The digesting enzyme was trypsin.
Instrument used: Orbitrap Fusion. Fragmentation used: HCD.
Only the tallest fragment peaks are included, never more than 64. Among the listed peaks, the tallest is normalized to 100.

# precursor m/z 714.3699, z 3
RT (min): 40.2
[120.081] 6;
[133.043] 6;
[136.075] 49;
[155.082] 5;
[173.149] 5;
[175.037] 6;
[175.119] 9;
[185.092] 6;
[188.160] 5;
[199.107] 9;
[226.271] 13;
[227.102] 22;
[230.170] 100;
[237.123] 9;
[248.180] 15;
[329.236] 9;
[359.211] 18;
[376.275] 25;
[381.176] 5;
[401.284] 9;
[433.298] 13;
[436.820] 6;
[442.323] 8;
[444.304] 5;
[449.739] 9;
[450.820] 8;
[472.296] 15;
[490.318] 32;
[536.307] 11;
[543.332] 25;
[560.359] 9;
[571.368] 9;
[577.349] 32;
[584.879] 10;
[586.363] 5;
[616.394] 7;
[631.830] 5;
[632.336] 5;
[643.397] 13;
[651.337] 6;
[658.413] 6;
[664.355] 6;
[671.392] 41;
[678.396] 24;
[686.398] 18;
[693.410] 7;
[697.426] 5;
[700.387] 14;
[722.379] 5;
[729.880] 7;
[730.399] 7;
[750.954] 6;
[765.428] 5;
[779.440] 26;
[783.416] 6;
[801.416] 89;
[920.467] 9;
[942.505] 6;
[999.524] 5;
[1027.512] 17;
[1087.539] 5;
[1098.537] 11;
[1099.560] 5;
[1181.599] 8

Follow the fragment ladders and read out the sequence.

From precursor m/z 714.3699 and charge 3+, the neutral mass comes to 2140.088 Da.

The y-ion series, read from the C-terminus, with a start of 19.018 (water plus a proton):
y1 376.275: +357.257 = K(+229.16)
y2 433.298: +57.023 = G
y3 490.318: +57.020 = G
y4 577.349: +87.031 = S
y5 678.396: +101.047 = T
y6 779.440: +101.044 = T
y7 942.505: +163.065 = Y
Difference between MH+ and the last y ion: 1198.59 = residues not identified by this step

The b ions, taken from the N-terminus, build up from a proton (1.007):
b1 329.236: +328.229 = V with the terminal +229.16
b2 442.323: +113.087 = L/I
b3 571.368: +129.045 = E
b4 686.398: +115.030 = D
b5 801.416: +115.018 = D
b7 1027.512: +226.096 = a gap consistent with E + P
b8 1098.537: +71.025 = A

From b 1098.537, y 942.505 and the neutral mass: 101.06 = T

Result: [TMT6plex]-VLEDD[226.096 Da]ATYTTSGGK[TMT6plex], incomplete where a mass is shown. L is written for L/I.

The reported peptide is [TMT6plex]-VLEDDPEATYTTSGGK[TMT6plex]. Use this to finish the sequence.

The gap of 226.096 is PE, calculated 226.095.
The peptide's calculated mass is 2140.094 Da.

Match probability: 99%
Assigned peaks:
cleaved tag 230.17
b5 801.42
imm(Y) 136.08
y4 577.35
y3 490.32
y6 779.44
y1 376.28
y5 678.40
internal PE 227.10
b4 686.40
b7 1027.51
y2 433.30
b8 1098.54
b3 571.37
b1 329.24
internal PE-28 199.11
b2 442.32
b9-18 1181.60
y7 942.51
b5-18 783.42
a7 999.52